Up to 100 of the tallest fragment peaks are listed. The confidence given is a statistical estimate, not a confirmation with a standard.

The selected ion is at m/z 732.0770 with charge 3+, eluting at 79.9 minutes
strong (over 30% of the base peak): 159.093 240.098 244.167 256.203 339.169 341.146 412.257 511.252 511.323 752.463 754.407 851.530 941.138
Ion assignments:
244.17: y2
256.20: a2
341.15: internal PQD
412.26: b3
511.25: internal PQDAV
511.32: b4
752.46: b7
754.41: y7
851.53: b8
First choice: [+57.0215]-IIQVIGAVVDVEFPQDAVPK - about even
Measured neutral mass: 2193.209 Da

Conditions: Proteins were cut into peptides with trypsin. Instrument = Q Exactive HF; fragmentation = HCD.